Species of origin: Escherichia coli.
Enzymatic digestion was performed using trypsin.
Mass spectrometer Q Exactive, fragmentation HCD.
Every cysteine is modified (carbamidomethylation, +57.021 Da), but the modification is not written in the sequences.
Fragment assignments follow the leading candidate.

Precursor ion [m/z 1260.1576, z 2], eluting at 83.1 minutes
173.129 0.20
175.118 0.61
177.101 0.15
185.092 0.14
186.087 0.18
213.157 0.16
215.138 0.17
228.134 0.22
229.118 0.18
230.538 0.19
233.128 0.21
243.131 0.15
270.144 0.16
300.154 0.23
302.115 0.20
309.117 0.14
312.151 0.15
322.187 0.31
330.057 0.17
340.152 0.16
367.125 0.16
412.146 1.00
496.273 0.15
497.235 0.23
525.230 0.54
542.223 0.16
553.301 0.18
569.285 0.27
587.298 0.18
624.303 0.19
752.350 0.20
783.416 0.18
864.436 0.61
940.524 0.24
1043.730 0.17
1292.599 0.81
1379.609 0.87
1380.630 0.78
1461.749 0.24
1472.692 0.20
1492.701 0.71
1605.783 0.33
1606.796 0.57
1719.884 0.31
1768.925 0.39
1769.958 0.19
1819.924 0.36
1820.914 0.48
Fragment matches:
1379.609	y(11)
1292.599	y(10)
1492.701	y(12)
175.118	y(1)
864.436	y(6)
1606.796	y(13) M+1
1820.914	y(15) M+1
1768.925	b(17)
1819.924	y(15)
1605.783	y(13)
569.285	b(6)-H2O
300.154	LDA internal
783.416	b(8)-H2O
587.298	b(6)
270.144	b(3)-H2O
Proposed peptide: SSLLDALTLLLSPESDLYHFER 0.90
Formula: C114H179N27O37 | Calculated mass: 2518.2955 Da | Intensity explained: 46% | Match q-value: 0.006 | Species: Escherichia coli | Neutral mass: 2518.301 Da